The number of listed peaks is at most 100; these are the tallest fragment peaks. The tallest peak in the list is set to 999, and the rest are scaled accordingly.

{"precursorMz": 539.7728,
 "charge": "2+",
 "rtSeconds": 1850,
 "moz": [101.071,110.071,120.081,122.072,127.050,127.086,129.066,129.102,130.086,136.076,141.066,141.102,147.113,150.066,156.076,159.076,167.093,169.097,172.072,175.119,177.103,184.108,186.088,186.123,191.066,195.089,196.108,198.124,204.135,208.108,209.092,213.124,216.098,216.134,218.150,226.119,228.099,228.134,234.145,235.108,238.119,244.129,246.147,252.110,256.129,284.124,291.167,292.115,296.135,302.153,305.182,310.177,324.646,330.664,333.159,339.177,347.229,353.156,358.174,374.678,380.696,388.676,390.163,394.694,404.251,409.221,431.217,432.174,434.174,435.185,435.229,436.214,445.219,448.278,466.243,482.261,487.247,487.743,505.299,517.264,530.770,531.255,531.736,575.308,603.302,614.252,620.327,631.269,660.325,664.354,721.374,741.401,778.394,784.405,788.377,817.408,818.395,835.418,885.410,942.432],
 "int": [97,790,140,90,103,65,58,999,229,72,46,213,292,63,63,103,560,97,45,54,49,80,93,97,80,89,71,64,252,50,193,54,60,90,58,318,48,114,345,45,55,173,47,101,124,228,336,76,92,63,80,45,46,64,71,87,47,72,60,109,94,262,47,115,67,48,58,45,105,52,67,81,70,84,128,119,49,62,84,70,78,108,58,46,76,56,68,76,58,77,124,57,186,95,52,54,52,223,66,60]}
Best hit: DKNTD[Carbamidomethyl]TLSK 75%
Labelled peaks: y1-H2O at 129.102, y2 at 234.145, b2-H2O at 226.119, y1 at 147.113, y1-NH3 at 130.086, y7 at 835.418, b2 at 244.129, y6 at 721.374, y8^2 at 482.261, p-NH3^2 at 531.255, a2 at 216.134, y4 at 448.278, p-H2O^2 at 530.770, y5-NH3 at 603.302, b5 at 631.269, y5 at 620.327, y5-NH3^2 at 302.153, b3 at 358.174, y7-H2O at 817.408, y7-NH3 at 818.395, y3 at 347.229

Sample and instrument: Species sampled: Homo sapiens. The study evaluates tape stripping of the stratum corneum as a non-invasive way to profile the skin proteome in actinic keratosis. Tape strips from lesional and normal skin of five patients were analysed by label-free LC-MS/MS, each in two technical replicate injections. Recorded for this sample: material: skin stratum corneum (tape strip); clinical group: actinic keratosis lesion. The digestion used trypsin. The instrument in this experiment was Q Exactive; ions were fragmented by HCD.